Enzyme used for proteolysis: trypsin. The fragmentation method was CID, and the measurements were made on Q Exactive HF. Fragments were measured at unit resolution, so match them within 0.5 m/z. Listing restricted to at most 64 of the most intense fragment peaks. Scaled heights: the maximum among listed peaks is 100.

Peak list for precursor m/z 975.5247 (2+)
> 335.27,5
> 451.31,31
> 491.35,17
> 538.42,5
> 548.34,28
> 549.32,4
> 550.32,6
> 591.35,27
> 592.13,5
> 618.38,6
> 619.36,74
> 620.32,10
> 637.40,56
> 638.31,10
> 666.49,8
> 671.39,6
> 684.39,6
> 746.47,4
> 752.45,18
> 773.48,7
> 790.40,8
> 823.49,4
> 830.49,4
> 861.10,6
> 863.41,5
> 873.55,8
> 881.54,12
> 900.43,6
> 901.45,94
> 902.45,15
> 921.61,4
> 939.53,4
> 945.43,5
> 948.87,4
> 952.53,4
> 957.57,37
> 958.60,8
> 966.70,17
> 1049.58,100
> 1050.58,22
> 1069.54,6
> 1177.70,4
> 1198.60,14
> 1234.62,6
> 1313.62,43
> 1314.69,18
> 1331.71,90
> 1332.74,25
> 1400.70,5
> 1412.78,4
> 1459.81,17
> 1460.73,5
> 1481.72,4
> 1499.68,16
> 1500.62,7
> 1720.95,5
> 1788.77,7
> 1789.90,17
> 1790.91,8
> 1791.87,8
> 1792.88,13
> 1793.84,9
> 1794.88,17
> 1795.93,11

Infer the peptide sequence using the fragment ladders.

Given a precursor m/z of 975.5247 and a charge of 2+, the neutral mass equals 1949.035 Da.

y series (read from the C-terminus; start 19.018, water plus a proton):
y1 451.31: +432.29 = K(+304.21)
y2 550.32: +99.01 = V
y3 637.40: +87.08 = S
y4 752.45: +115.05 = D
y5 881.54: +129.09 = E
y6 952.53: +70.99 = A
y7 1049.58: +97.05 = P
y8 1177.70: +128.12 = Q
y9 1234.62: +56.92 = G
y10 1331.71: +97.09 = P
y ion 1459.81: +128.10 = a gap (could be Q, or A + G, in either order)
Step from the last y ion to MH+: 490.23 = a gap (could be W, or A + D, or E + G, or S + V, after taking off the terminal +304.21, in either order)

Series: b; read from: N-terminus; start: a proton (1.007):
b ion 491.35: +490.34 = a gap (could be W, or A + D, or E + G, or S + V, after taking off the terminal +304.21, in either order)
b ion 548.34: +56.99 = G
b ion 619.36: +71.02 = A
b ion 773.48: +154.12 = a gap (could be G + P, in either order)
b ion 901.45: +127.97 = Q
b ion 1069.54: +168.09 = a gap (could be A + P, in either order)
b ion 1198.60: +129.06 = E
b ion 1313.62: +115.02 = D
b ion 1400.70: +87.08 = S
b ion 1499.68: +98.98 = V
Interval from the last b ion to the full peptide (MH+ less H2O): 432.35 = K(+304.21)

Result: [490.34 Da]GAPGQPAEDSVK(tmtpro), incomplete where a mass is shown.

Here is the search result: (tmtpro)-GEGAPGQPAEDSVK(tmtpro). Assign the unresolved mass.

The gap of 490.34 is (tmtpro)-GE, calculated 490.271.
Whole peptide: calculated 1949.035 Da, measured 1949.035.

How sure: 99%
Marked peaks:
1049.58 → y7
901.45 → b7
1331.71 → y10
619.36 → b4
637.40 → y3
1313.62 → b11
451.31 → y1
548.34 → b3
591.35 → a4
1332.74 → y10 isotope
1050.58 → y7 isotope
752.45 → y4
491.35 → b2
1459.81 → y12
966.70 → parent-H2O++
1499.68 → b13
902.45 → b7 isotope
1198.60 → b10
881.54 → y5
620.32 → b4 isotope
638.31 → y3 isotope
666.49 → y10++
873.55 → a7
1500.62 → b13 isotope
773.48 → b6
1234.62 → y9
1069.54 → b9
550.32 → y2
1400.70 → b12
1460.73 → y12 isotope
863.41 → y5-H2O
1481.72 → b13-H2O
1177.70 → y8
549.32 → b3 isotope
952.53 → y6